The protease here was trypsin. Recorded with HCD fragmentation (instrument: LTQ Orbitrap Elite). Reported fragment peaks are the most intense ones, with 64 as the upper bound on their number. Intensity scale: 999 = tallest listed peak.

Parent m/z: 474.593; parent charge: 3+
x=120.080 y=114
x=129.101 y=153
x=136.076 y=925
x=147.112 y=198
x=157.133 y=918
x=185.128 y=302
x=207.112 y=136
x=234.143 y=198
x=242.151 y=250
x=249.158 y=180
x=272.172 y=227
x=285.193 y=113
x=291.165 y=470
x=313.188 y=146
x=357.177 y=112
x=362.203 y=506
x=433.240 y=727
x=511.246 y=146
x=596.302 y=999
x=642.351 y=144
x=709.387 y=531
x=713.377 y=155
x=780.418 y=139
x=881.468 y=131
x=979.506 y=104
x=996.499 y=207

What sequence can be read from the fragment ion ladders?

A neutral mass of 1420.757 Da follows from the precursor at m/z 474.593 with charge 3+.

The y series is read from the C-terminus and starts from water plus a proton (19.018):
y1 147.112: +128.094 = K
y2 234.143: +87.031 = S
y3 291.165: +57.022 = G
y4 362.203: +71.038 = A
y5 433.240: +71.037 = A
y6 596.302: +163.062 = Y
y7 709.387: +113.085 = L/I
y8 780.418: +71.031 = A
y9 881.468: +101.050 = T
y10 996.499: +115.031 = D
Delta (MH+ - last y): 425.27 = a gap, left open

Take a proton (1.007) as the start and read the b series from the N-terminus:
b2 185.128: +184.121 = possibly A + L/I (order not shown)
b3 242.151: +57.023 = G
b4 313.188: +71.037 = A
b 642.351: +329.163 = a gap, left open
b 713.377: +71.026 = A

From b 313.188, y 996.499 and the neutral mass: 113.08 = L/I

Reading, N- to C-terminus: [184.121 Da]GALDTALYAAGSK (unresolved stretches are given as masses). Leu and Ile weigh the same, so both are written L.

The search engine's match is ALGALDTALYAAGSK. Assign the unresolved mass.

- AL: calculated 184.121, observed 184.121
The whole peptide comes to 1420.756 Da, against 1420.757 measured.

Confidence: 0.99
Marked peaks:
y1 147.112
y2 234.143
y3 291.165
y4 362.203
y5 433.240
y6 596.302
y7 709.387
y8 780.418
y9 881.468
y10 996.499
b2 185.128
b3 242.151
b4 313.188
b7 642.351
b8 713.377
y1-18 129.101
a2 157.133
a4 285.193
int. GALD 357.177
imm. Y 136.076